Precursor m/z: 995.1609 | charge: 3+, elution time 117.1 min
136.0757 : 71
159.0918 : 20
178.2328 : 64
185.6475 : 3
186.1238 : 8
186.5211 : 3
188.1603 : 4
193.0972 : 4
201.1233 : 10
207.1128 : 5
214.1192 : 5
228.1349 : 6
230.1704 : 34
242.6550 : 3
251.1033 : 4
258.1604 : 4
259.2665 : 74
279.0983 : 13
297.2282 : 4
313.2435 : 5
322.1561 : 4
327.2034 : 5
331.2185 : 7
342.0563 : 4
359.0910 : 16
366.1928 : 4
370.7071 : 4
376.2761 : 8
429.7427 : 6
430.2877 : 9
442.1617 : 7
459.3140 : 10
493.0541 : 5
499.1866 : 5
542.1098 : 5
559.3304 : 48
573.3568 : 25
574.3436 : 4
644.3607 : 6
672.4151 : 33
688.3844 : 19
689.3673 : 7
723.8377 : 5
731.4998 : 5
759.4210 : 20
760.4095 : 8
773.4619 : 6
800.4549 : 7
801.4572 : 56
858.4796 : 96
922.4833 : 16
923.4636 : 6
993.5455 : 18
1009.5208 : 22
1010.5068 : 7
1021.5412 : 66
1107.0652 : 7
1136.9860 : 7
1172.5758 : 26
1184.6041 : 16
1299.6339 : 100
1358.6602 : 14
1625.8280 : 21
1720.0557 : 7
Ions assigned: y1+ 376.2761, y2+ 459.3140, y3+ 573.3568, y4+ 688.3844, y5+ 759.4210, y6+ 922.4833, y7+ 1009.5208, y8+ 1172.5758, y9+ 1358.6602, b1+ 331.2185, b2+ 430.2877, b3+ 559.3304, b4+ 672.4151, b5+ 801.4572, b6+ 858.4796, b7+ 1021.5412, b8+ 1184.6041, b9+ 1299.6339, b12+ 1625.8280, a5+ 773.4619, a7+ 993.5455, internal-NV-CO 186.1238, internal-NV 214.1192, internal-IN 228.1349, internal-YS 251.1033, internal-YD 279.0983, internal-INV 327.2034, internal-YYD 442.1617, internal-GYYD 499.1866, immonium Y 136.0757, immonium W 159.0918, whole tag 230.1704
Hits:
#1 [+229.1629]-TVEIEGYYDINVWYSYADNT[-18.0106]K[+229.1629] - 0.85
Mods: a TMT 6/10/11-plex tag on the N-terminus, dehydration on T20 and a TMT 6/10/11-plex tag on K21
Formula: C133[13C]8H201N27[15N]2O42
Monoisotopic mass: 2982.4693 Da
Error: -2.8 ppm
Intensity explained: 73%
Backbone bonds with an ion: 18 of 20
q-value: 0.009
Protein: Spore coat protein E (cotE, P14016)
Measured neutral mass: 2982.461 Da

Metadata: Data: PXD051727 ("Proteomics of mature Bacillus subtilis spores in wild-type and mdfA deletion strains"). Source species: Bacillus subtilis PY79. Sample conditions: strain: PY79; material: mature spores; extract: high pH reversed-phase peptide fraction; fraction: 4. Digestion: trypsin. Mass spectrometer: Orbitrap Fusion.